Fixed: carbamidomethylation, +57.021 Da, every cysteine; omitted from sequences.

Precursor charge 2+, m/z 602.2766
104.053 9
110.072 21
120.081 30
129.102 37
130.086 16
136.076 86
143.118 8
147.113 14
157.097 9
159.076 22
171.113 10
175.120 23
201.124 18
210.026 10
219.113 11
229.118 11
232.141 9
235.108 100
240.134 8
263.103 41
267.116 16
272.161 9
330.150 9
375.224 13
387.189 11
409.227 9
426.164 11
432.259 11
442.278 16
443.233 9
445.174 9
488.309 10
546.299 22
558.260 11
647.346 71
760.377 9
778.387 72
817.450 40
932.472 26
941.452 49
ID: DFYMTNSIGR
Confidence: very high, 99%
Mods: none
Elemental formula: C52H78N14O17S
Error: -0.3 ppm
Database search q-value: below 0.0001
Stretches of unproven order: D1-F2, S7-I8
Interpreted peaks:
104.053 9 imm(M)
110.072 21 n/a
120.081 30 imm(F)
129.102 37 n/a
130.086 16 n/a
136.076 86 imm(Y)
143.118 8 int IG-CO
147.113 14 n/a
157.097 9 n/a
159.076 22 n/a
171.113 10 int IG
175.120 23 y1
201.124 18 int SI
210.026 10 n/a
219.113 11 n/a
229.118 11 n/a
232.141 9 y2
235.108 100 a2
240.134 8 n/a
263.103 41 b2
267.116 16 n/a
272.161 9 n/a
330.150 9 n/a
375.224 13 n/a
387.189 11 n/a
409.227 9 n/a
426.164 11 b3
432.259 11 y4
442.278 16 n/a
443.233 9 n/a
445.174 9 n/a
488.309 10 n/a
546.299 22 y5
558.260 11 n/a
647.346 71 y6
760.377 9 y7-H2O
778.387 72 y7
817.450 40 n/a
932.472 26 n/a
941.452 49 y8

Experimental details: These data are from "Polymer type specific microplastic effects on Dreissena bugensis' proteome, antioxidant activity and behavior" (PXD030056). organism=Dreissena rostriformis bugensis. Sample details: material: digestive gland. Enzymatic digestion was performed using trypsin. MS used: Q Exactive HF-X.